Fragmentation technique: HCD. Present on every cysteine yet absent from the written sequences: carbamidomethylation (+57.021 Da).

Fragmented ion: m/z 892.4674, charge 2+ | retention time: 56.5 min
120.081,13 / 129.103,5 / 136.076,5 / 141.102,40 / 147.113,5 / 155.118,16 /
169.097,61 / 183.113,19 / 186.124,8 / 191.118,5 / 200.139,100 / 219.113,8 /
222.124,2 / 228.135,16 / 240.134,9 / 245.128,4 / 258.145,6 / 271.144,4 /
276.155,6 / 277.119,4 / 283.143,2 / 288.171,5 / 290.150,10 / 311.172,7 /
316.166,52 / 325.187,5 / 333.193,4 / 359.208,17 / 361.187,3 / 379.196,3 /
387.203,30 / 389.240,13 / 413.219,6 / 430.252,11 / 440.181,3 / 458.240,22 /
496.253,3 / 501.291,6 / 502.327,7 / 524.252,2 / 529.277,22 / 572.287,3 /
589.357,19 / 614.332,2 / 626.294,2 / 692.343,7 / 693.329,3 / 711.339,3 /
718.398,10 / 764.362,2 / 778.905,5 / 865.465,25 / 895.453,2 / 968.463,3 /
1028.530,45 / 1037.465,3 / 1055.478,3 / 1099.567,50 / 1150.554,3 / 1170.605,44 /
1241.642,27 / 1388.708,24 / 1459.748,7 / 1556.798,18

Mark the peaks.
147.113 = y1 | 276.155 = y2 | 389.240 = y3 | 502.327 = y4 | 589.357 = y5 | 718.398 = y6 | 865.465 = y7 | 1028.530 = y8 | 1099.567 = y9 | 1170.605 = y10 | 1241.642 = y11 | 1388.708 = y12 | 1459.748 = y13 | 1556.798 = y14 | 778.905 = y14(2+) | 228.135 = b2 | 325.187 = b3 | 614.332 = b6 | 129.103 = y1-H2O | 258.145 = y2-H2O | 379.196 = b4-NH3 | 200.139 = a2 | 141.102 = int. PA-CO | 169.097 = int. PA | 191.118 = int. AF-CO | 219.113 = int. AF | 277.119 = int. FE | 290.150 = int. AFA | 316.166 = int. PAF | 361.187 = int. AFAA | 387.203 = int. PAFA | 440.181 = int. YFE | 458.240 = int. PAFAA | 529.277 = int. PAFAAA | 120.081 = imm(F) | 136.076 = imm(Y)

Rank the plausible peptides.
NIPAFAAAYFESLLEK
Estimated confidence: firm
Alternatives: none close

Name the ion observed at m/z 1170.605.
m/z 1170.605 is labelled y10, which refers to the last 10 residues (AAYFESLLEK), charge 1+.

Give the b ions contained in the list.
b2, b3 and b6.

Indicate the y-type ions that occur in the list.
y1, y2, y3, y4, y5, y6, y7, y8, y9, y10, y11, y12, y13 and y14.

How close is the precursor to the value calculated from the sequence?
With a calculated m/z of 892.4669, the error comes to +0.6 ppm.